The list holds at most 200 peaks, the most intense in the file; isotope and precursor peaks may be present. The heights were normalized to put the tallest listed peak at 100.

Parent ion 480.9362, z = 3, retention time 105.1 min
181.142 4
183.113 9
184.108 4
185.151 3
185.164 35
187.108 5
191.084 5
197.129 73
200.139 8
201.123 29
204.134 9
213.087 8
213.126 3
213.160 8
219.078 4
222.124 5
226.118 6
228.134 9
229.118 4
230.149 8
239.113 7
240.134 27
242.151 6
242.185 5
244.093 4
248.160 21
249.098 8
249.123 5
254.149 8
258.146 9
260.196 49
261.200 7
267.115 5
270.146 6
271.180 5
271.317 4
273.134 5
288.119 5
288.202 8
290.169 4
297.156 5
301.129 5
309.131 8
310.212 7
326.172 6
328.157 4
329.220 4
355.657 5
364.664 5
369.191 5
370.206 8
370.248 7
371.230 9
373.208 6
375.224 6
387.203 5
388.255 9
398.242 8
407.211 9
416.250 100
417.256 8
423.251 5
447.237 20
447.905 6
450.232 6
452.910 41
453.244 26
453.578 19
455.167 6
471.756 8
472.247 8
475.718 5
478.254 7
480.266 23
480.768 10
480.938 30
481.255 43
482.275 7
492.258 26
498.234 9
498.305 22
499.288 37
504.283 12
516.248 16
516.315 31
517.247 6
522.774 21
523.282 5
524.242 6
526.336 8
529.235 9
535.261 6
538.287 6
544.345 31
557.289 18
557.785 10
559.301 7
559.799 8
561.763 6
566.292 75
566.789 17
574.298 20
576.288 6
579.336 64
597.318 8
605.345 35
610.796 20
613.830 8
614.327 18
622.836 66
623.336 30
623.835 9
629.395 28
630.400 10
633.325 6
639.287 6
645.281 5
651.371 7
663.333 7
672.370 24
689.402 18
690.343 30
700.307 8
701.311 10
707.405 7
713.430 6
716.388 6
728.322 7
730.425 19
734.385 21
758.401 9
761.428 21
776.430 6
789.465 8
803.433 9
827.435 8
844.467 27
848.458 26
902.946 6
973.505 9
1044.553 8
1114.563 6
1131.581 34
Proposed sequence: PVISAENWKPATK
Match confidence: 99%
Intensity explained: 34%; Bond coverage: 10 of 12; Neutral mass: 1439.787 Da
Fragment ions: y4 416.250, y10^2+ 566.292, b2 197.129, y11^2+ 622.836, y10 1131.581, y5 544.345, y11^2+ iso1 623.336, y7 844.467, y12^2+ 672.370, y9^2+ 522.774, y2 248.160, y6 730.425, y11-NH3^2+ 614.327, y10-H2O^2+ 557.289, y10^2+ iso1 566.789, y8 973.505, y11^2+ iso2 623.835, internal-VISA 371.230, y11-H2O^2+ 613.830, y5-H2O 526.336, y4-H2O 398.242, b6 597.318, y4 iso1 417.256, y7-NH3 827.435, y2-H2O 230.149, y9 1044.553, b3 310.212, y8-H2O^2+ 478.254, internal-PAT 270.146, internal-SAE 288.119

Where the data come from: The sample was obtained from Homo sapiens. Conditions of this sample: material: cell lysate tryptic digest; method: 1D RP UHPLC-MS/MS, 600 min gradient. Fragmentation: HCD.